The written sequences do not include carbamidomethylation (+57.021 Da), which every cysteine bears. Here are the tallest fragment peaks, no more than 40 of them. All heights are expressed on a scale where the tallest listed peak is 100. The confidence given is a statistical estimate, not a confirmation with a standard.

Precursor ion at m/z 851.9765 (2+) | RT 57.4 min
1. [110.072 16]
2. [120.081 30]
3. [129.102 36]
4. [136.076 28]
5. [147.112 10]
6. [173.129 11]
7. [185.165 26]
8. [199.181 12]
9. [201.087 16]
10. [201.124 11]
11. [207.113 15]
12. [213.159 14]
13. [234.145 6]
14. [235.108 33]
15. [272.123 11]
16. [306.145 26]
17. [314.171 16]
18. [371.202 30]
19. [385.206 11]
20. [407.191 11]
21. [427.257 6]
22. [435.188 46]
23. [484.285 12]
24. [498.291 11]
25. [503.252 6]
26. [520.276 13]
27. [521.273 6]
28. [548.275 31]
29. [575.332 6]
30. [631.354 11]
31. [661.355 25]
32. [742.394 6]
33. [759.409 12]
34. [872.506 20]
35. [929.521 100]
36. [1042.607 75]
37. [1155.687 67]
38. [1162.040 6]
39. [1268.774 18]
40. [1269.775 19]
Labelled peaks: y1 +K (147.112) | y2 +S (234.145) | y3 +H (371.202) | y4 +L (484.285) | y5 +F (631.354) | y6 +Q (759.409) | y7 +L (872.506) | y8 +G (929.521) | y9 +L (1042.607) | y10 +I (1155.687) | y11 +I (1268.774) | b2 +YA (235.108) | b3 +A (306.145) | b4 +E (435.188) | b5 +I (548.275) | b6 +I (661.355) | y1-H2O (129.102) | y6-NH3 (742.394) | a2 (207.113) | a4 (407.191) | a5 (520.276) | int(AE) (201.087) | int(AAE) (272.123) | int(AEI) (314.171) | int(AAEI) (385.206) | int(AEII) (427.257) | imm(H) (110.072) | imm(F) (120.081) | imm(Y) (136.076) | y11 isotope (1269.775)
Rank 1: YAAEIILGLQFLHSK (very high)
Modified residues: none
Calculated monoisotopic mass: 1701.9454 Da
Backbone bonds with an ion: 13 of 14
Source protein: Protein kinase C theta type (PRKCQ, Q04759)
Location: 484-498
Precursor neutral mass: 1701.938 Da

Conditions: The specimen is from Homo sapiens. Fragmentation used: HCD.